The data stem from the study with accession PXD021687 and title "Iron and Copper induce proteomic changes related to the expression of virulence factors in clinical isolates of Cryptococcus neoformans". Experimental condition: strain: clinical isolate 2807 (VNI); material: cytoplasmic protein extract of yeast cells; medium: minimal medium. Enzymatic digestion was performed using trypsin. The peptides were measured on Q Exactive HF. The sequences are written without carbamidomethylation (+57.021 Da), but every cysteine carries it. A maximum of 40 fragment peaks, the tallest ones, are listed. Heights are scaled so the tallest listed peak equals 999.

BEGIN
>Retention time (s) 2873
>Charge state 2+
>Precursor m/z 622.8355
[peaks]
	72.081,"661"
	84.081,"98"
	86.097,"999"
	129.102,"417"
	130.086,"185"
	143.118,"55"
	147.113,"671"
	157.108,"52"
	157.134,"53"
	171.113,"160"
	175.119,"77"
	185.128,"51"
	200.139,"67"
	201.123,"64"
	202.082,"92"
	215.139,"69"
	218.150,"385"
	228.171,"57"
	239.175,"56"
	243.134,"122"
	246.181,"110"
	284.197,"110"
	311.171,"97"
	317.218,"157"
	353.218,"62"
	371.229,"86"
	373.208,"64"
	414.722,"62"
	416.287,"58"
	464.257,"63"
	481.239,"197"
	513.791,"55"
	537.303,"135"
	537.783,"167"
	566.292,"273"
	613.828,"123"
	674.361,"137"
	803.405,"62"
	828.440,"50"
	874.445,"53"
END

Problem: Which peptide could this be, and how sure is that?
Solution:
  LGLSAEHGSFVK, very strong

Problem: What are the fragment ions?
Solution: 147.11 = y1+ | 246.18 = y2+ | 537.30 = y5+ | 674.36 = y6+ | 803.41 = y7+ | 874.45 = y8+ | 481.24 = y9++ | 537.78 = y10++ | 566.29 = y11++ | 171.11 = b2+ | 284.20 = b3+ | 371.23 = b4+ | 129.10 = y1-H2O+ | 130.09 = y1-NH3+ | 228.17 = y2-H2O+ | 353.22 = b4-H2O+ | 143.12 = a2+ | 613.83 = parent-H2O++ | 201.12 = internal LS | 72.08 = imm V | 84.08 = imm K-NH3 | 86.10 = imm L/I

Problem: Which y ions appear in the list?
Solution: y1, y2, y5, y6, y7, y8, y9, y10 and y11.

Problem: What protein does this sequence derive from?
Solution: Trehalose-6-phosphate phosphatase (TPS2, Q059G6), residues 762 to 773.